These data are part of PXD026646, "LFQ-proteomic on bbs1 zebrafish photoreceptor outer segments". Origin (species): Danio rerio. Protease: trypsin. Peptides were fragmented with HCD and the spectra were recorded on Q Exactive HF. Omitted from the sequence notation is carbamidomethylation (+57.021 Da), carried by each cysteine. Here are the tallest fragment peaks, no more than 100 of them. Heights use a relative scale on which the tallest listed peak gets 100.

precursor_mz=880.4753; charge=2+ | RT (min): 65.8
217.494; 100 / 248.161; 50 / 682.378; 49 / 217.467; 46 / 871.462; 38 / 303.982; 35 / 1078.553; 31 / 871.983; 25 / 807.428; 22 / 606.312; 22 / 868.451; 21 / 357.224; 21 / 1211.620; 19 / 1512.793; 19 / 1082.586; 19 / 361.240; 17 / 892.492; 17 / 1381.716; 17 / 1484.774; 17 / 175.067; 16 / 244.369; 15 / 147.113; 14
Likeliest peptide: SIRPLDADTIETSITK
Certainty: very high
Modified residues: none
Chemical formula: C75H130N20O28
Precursor error: -0.2 ppm
From protein: Pyruvate dehydrogenase E1 component subunit beta (pdhb, Q7T368)
Taxon: Danio rerio
Observed mass: 1758.936 Da
Stretches of unproven order: S1-R3, P4-D6, A7-D8, T9-I10, T12-S13
Peak labels: y1+ 147.113; y2+ 248.161; b3+ 357.224; y3+ 361.240; b11++ 606.312; b6+ 682.378; b15++ 807.428; b8+ 868.451; p-H2O++ 871.462; y8+ 892.492; y10+ 1078.553; b10+ 1082.586; b11+ 1211.620; b13-H2O+ 1381.716; b14+ 1512.793